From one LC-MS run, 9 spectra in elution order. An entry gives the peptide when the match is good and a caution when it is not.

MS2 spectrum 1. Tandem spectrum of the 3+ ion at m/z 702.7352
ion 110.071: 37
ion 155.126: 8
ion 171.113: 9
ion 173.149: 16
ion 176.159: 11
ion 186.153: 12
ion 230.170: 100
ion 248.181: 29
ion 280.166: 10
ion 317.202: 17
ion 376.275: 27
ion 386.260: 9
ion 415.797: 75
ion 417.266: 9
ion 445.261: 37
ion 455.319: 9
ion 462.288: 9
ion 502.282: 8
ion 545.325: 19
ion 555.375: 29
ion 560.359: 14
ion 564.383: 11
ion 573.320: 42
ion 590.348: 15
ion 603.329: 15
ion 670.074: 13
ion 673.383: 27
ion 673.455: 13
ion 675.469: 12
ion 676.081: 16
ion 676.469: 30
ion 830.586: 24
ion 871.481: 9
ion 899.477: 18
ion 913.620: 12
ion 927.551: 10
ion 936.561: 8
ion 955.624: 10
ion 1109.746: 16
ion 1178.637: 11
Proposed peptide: (tmt)-SQQQPTPVT(ph)PK(tmt)K(tmt)
P(correct): 99%
Also possible: nothing close
Mods: a TMT 6/10/11-plex tag on the N-terminus, phosphorylation on T9, a TMT 6/10/11-plex tag on K11 and a TMT 6/10/11-plex tag on K12 | Share of listed intensity explained: 58% | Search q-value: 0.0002
Fragment assignments:
| m/z | ion |
|---|---|
| 376.275 | y1 |
| 830.586 | y3 |
| 415.797 | y3 2+ |
| 317.202 | b1 |
| 445.261 | b2 |
| 573.320 | b3 |
| 899.477 | b6 |
| 913.620 | y4-H3PO4 |
| 1109.746 | y6-H3PO4 |
| 555.375 | y6-H3PO4 2+ |
| 1178.637 | b9-H3PO4 |
| 417.266 | a2 |
| 545.325 | a3 |
| 871.481 | a6 |
| 670.074 | precursor-H3PO4 3+ |
| 455.319 | internal PK(tmt) |
| 230.170 | tag ion |

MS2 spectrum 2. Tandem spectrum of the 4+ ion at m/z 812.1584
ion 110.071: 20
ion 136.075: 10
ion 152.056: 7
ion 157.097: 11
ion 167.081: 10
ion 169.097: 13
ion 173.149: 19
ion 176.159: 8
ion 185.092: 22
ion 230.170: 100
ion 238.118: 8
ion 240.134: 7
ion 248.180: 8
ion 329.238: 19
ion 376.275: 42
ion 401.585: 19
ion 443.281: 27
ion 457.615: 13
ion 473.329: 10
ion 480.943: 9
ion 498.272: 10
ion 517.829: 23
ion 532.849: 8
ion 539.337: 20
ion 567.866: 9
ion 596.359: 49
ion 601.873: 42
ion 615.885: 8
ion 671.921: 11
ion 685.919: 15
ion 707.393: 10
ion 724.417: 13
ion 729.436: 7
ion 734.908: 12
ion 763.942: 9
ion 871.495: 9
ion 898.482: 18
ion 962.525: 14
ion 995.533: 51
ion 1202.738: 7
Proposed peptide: (tmt)-VNPHK(tmt)VS(ph)PASSVDS(ph)NIPSSQGYK(tmt)
P(correct): 50%
Also possible: (tmt)-VNPHK(tmt)VS(ph)PASS(ph)VDSNIPSSQGYK(tmt) (confidence 40%); (tmt)-VNPHK(tmt)VS(ph)PAS(ph)SVDSNIPSSQGYK(tmt) (confidence 5%)
Fragment assignments for the first candidate:
| m/z | ion |
|---|---|
| 376.275 | y1 |
| 539.337 | y2 |
| 596.359 | y3 |
| 724.417 | y4 |
| 898.482 | y6 |
| 995.533 | y7 |
| 498.272 | y7 2+ |
| 329.238 | b1 |
| 443.281 | b2 |
| 517.829 | b5 2+ |
| 734.908 | b9 2+ |
| 707.393 | y4-NH3 |
| 1202.738 | b7-H3PO4 |
| 601.873 | b7-H3PO4 2+ |
| 685.919 | b9-H3PO4 2+ |
| 729.436 | b10-H3PO4 2+ |
| 157.097 | internal PS-CO |
| 167.081 | internal PS-H2O |
| 169.097 | internal PA |
| 185.092 | internal PS |
| 110.071 | immonium H |
| 136.075 | immonium Y |
| 230.170 | tag ion |

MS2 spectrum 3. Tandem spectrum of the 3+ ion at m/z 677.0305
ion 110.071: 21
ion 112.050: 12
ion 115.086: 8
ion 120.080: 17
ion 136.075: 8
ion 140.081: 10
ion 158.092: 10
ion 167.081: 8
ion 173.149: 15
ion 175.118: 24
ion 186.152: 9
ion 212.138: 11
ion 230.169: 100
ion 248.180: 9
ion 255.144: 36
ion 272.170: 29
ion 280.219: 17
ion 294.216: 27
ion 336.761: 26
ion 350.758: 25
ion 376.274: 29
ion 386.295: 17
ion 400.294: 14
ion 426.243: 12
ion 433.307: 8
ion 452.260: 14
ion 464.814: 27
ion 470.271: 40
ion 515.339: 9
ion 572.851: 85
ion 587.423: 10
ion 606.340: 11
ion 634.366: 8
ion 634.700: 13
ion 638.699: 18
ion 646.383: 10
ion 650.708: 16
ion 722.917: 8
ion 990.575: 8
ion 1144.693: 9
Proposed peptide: (tmt)-K(tmt)LVETDFST(ph)PTPR
P(correct): 70%
Also possible: (tmt)-K(tmt)LVETDFS(ph)TPTPR (confidence 20%)
Fragment assignments for the first candidate:
| m/z | ion |
|---|---|
| 175.118 | y1 |
| 272.170 | y2 |
| 470.271 | y4 |
| 587.423 | b1 |
| 294.216 | b1 2+ |
| 350.758 | b2 2+ |
| 400.294 | b3 2+ |
| 464.814 | b4 2+ |
| 515.339 | b5 2+ |
| 1144.693 | b6 |
| 572.851 | b6 2+ |
| 646.383 | b7 2+ |
| 158.092 | y1-NH3 |
| 255.144 | y2-NH3 |
| 452.260 | y4-H2O |
| 120.080 | immonium F |
| 230.169 | tag ion |

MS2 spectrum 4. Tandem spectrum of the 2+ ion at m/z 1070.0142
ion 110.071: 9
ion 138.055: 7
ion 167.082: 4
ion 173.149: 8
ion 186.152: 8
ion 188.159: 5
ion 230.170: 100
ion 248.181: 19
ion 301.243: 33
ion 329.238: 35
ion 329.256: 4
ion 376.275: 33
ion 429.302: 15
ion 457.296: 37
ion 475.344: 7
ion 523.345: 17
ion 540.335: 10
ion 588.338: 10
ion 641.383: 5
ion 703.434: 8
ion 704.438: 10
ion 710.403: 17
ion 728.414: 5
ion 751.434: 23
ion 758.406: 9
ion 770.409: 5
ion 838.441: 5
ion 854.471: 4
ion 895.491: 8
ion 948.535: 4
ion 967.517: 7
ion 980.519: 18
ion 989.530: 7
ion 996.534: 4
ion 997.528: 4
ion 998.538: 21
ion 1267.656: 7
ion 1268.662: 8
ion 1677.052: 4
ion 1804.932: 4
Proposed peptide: (tmt)-VQM(ox)TS(ph)PSSTGSPMFK(tmt)
P(correct): 70%
Also possible: (tmt)-VQM(ox)T(ph)SPSSTGSPMFK(tmt) (confidence 30%)
Fragment assignments for the first candidate:
| m/z | ion |
|---|---|
| 376.275 | y1 |
| 523.345 | y2 |
| 751.434 | y4 |
| 895.491 | y6 |
| 996.534 | y7 |
| 1267.656 | y10 |
| 329.238 | b1 |
| 457.296 | b2 |
| 540.335 | b3-CH4SO |
| 641.383 | b4-CH4SO |
| 301.243 | a1 |
| 429.302 | a2 |
| 230.170 | tag ion |
| 1268.662 | y10 iso1 |

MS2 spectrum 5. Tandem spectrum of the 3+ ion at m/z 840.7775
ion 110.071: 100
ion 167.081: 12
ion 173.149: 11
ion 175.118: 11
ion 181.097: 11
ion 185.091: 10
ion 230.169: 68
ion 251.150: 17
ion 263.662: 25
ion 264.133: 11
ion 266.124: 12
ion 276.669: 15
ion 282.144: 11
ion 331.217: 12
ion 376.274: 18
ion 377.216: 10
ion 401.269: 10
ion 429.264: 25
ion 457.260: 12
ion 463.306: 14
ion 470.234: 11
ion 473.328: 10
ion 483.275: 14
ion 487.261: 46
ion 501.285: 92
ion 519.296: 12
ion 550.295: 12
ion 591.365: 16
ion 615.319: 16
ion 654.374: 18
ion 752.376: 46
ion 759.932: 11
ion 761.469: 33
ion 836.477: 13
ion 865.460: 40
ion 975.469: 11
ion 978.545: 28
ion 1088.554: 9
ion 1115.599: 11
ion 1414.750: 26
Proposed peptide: (tmt)-TTS(ph)PPLSIPTTHLIHQPAGSR
P(correct): 75%
Also possible: (tmt)-TT(ph)SPPLSIPTTHLIHQPAGSR (confidence 15%); (tmt)-TTSPPLS(ph)IPTTHLIHQPAGSR (confidence 5%)
Fragment assignments for the first candidate:
| m/z | ion |
|---|---|
| 175.118 | y1 |
| 487.261 | y5 |
| 615.319 | y6 |
| 752.376 | y7 |
| 865.460 | y8 |
| 978.545 | y9 |
| 1115.599 | y10 |
| 1414.750 | y13 |
| 331.217 | b1 |
| 470.234 | y5-NH3 |
| 501.285 | b3-H3PO4 |
| 975.469 | b7-H2O |
| 1088.554 | b8-H2O |
| 251.150 | internal HL |
| 266.124 | internal HQ |
| 550.295 | internal PTTHL |
| 110.071 | immonium H |
| 230.169 | tag ion |

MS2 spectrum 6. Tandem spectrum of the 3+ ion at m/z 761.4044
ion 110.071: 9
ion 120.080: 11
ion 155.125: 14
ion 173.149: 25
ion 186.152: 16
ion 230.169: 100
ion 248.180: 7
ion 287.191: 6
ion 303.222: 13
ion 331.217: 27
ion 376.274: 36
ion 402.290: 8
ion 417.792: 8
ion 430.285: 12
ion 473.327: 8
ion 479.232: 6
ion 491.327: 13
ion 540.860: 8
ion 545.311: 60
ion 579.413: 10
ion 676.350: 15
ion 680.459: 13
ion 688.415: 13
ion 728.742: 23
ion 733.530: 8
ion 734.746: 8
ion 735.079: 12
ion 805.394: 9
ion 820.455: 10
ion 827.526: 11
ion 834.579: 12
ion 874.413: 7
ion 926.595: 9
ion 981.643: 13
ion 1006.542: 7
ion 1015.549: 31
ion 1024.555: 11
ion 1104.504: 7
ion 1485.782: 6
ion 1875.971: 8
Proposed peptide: (tmt)-TVDMES(ph)TEVFTK(tmt)K(tmt)
P(correct): 75%
Also possible: (tmt)-TVDMEST(ph)EVFTK(tmt)K(tmt) (confidence 20%)
Fragment assignments for the first candidate:
| m/z | ion |
|---|---|
| 376.274 | y1 |
| 733.530 | y2 |
| 834.579 | y3 |
| 417.792 | y3 2+ |
| 981.643 | y4 |
| 491.327 | y4 2+ |
| 540.860 | y5 2+ |
| 331.217 | b1 |
| 430.285 | b2 |
| 545.311 | b3 |
| 676.350 | b4 |
| 805.394 | b5 |
| 820.455 | y10-H3PO4 2+ |
| 874.413 | b6-H3PO4 |
| 1104.504 | b8-H3PO4 |
| 303.222 | a1 |
| 402.290 | a2 |
| 728.742 | precursor-H3PO4 3+ |
| 120.080 | immonium F |
| 230.169 | tag ion |

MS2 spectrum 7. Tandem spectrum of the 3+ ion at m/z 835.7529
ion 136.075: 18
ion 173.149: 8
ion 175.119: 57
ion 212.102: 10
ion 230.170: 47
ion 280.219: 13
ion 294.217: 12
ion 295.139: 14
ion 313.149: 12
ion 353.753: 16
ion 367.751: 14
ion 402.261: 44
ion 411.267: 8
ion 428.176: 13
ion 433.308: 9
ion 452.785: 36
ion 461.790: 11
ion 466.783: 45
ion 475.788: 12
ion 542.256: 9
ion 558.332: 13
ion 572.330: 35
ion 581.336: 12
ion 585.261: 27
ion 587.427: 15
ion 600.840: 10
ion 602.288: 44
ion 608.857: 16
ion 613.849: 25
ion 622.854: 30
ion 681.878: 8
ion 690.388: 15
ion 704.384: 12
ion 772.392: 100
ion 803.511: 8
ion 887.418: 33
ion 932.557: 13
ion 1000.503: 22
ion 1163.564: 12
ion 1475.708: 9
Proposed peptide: (tmt)-K(tmt)FS(ph)EPNTYIDGLPSQDR
P(correct): 99%
Also possible: nothing close
Mods: a TMT 6/10/11-plex tag on the N-terminus, a TMT 6/10/11-plex tag on K1 and phosphorylation on S3 | Share of listed intensity explained: 74%
Fragment assignments:
| m/z | ion |
|---|---|
| 175.119 | y1 |
| 602.288 | y5 |
| 772.392 | y7 |
| 887.418 | y8 |
| 1000.503 | y9 |
| 1163.564 | y10 |
| 1475.708 | y13 |
| 587.427 | b1 |
| 294.217 | b1 2+ |
| 367.751 | b2 2+ |
| 585.261 | y5-NH3 |
| 803.511 | b3-H3PO4 |
| 402.261 | b3-H3PO4 2+ |
| 932.557 | b4-H3PO4 |
| 466.783 | b4-H3PO4 2+ |
| 572.330 | b6-H3PO4 2+ |
| 622.854 | b7-H3PO4 2+ |
| 704.384 | b8-H3PO4 2+ |
| 212.102 | internal PN |
| 295.139 | internal PNT-H2O |
| 313.149 | internal PNT |
| 428.176 | internal PSQD |
| 136.075 | immonium Y |
| 230.170 | tag ion |

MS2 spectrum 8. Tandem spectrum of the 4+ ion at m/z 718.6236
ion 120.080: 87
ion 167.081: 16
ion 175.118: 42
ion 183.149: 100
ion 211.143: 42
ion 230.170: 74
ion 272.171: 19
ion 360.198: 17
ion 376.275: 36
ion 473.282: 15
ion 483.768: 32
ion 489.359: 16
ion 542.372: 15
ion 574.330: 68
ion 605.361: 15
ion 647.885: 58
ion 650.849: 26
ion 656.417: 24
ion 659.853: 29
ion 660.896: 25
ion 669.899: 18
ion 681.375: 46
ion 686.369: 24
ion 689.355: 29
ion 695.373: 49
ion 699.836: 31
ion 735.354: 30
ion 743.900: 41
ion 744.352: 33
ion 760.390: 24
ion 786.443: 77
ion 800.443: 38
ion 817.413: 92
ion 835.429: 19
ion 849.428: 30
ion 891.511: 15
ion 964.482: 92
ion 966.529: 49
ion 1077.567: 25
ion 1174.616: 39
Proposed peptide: (tmt)-RREPES(ph)PPASAPIPLFGADTIGQR
P(correct): 98%
Also possible: nothing close
Mods: a TMT 6/10/11-plex tag on the N-terminus and phosphorylation on S6 | Share of listed intensity explained: 70% | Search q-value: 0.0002
Fragment assignments:
| m/z | ion |
|---|---|
| 175.118 | y1 |
| 360.198 | y3 |
| 473.282 | y4 |
| 574.330 | y5 |
| 689.355 | y6 |
| 760.390 | y7 |
| 817.413 | y8 |
| 964.482 | y9 |
| 1077.567 | y10 |
| 1174.616 | y11 |
| 542.372 | b2 |
| 849.428 | b13 2+ |
| 966.529 | b6-H3PO4 |
| 483.768 | b6-H3PO4 2+ |
| 659.853 | b10-H3PO4 2+ |
| 699.836 | b10-H2O 2+ |
| 695.373 | b11-H3PO4 2+ |
| 735.354 | b11-H2O 2+ |
| 743.900 | b12-H3PO4 2+ |
| 800.443 | b13-H3PO4 2+ |
| 183.149 | internal PI-CO |
| 211.143 | internal PI |
| 120.080 | immonium F |
| 230.170 | tag ion |

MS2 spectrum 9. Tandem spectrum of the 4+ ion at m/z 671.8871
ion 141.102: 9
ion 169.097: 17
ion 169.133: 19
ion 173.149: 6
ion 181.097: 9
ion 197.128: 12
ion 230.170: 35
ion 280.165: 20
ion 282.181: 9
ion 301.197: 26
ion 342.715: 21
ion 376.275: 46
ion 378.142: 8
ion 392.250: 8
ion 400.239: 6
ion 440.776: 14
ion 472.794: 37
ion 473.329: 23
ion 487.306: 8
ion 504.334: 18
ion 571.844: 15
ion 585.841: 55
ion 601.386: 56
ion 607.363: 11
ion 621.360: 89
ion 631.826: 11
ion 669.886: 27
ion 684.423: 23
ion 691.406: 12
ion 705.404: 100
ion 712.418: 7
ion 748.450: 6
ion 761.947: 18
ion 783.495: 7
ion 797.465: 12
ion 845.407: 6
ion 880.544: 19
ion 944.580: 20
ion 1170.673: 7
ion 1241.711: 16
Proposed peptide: (tmt)-DK(tmt)LEPEAPALALPVT(ph)PQK(tmt)
P(correct): 99%
Also possible: nothing close
Mods: a TMT 6/10/11-plex tag on the N-terminus, a TMT 6/10/11-plex tag on K2, phosphorylation on T15 and a TMT 6/10/11-plex tag on K18 | Share of listed intensity explained: 85% | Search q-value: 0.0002
Fragment assignments:
| m/z | ion |
|---|---|
| 376.275 | y1 |
| 504.334 | y2 |
| 601.386 | y3 |
| 301.197 | y3 2+ |
| 944.580 | b4 |
| 472.794 | b4 2+ |
| 1170.673 | b6 |
| 585.841 | b6 2+ |
| 1241.711 | b7 |
| 621.360 | b7 2+ |
| 669.886 | b8 2+ |
| 705.404 | b9 2+ |
| 761.947 | b10 2+ |
| 797.465 | b11 2+ |
| 487.306 | y2-NH3 |
| 684.423 | y4-H3PO4 |
| 342.715 | y4-H3PO4 2+ |
| 783.495 | y5-H3PO4 |
| 392.250 | y5-H3PO4 2+ |
| 880.544 | y6-H3PO4 |
| 440.776 | y6-H3PO4 2+ |
| 141.102 | internal AP-CO |
| 169.097 | internal AP |
| 169.133 | internal PV-CO |
| 197.128 | internal PV |
| 282.181 | internal PAL |
| 378.142 | internal PVT(ph) |
| 230.170 | tag ion |

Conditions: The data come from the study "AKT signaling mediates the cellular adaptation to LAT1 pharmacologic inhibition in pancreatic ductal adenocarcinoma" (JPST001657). The biological source of the sample is Homo sapiens. The proteins had been digested by trypsin. For these measurements the instrument was Q Exactive.